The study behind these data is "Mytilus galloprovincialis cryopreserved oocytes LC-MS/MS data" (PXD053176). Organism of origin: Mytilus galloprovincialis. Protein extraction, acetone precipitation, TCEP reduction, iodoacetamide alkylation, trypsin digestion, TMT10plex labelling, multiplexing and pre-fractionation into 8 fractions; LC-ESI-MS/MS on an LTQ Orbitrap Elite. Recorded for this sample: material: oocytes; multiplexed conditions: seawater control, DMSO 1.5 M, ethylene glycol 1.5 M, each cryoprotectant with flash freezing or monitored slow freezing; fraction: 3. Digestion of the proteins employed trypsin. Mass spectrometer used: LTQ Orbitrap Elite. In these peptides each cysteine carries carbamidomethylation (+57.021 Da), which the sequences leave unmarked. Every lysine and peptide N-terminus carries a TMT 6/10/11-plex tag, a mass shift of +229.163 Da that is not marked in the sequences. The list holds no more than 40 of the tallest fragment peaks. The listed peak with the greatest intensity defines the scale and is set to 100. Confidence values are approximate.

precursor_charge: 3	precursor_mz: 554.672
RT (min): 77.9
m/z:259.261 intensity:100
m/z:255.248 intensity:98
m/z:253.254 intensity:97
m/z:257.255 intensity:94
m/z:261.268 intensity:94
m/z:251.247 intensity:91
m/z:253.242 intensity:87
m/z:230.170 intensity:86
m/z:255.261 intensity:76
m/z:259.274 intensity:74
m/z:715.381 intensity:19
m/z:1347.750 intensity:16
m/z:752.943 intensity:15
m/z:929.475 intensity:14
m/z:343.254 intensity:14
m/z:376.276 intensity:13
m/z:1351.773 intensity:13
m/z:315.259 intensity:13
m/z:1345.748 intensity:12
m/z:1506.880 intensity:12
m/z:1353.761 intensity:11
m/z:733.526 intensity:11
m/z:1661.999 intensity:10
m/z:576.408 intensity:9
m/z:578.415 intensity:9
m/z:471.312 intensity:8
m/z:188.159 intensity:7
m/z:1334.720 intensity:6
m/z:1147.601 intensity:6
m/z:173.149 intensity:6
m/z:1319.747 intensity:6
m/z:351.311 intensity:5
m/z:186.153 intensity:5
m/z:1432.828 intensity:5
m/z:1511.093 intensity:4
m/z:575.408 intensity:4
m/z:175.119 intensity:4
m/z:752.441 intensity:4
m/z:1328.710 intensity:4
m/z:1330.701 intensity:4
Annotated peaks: 376.28 -> y1, 733.53 -> y2, 1319.75 -> y7, 343.25 -> b1, 471.31 -> b2, 715.38 -> b4, 929.48 -> b6, 315.26 -> a1, 1662.00 -> parent, 230.17 -> whole tag
Ranked matches:
#1 LQEDVDKK (90%)
Molecular formula: C65[13C]12H131N14[15N]3O22; Theoretical neutral mass: 1660.9968 Da; Explained intensity: 17%; Neutral mass: 1660.994 Da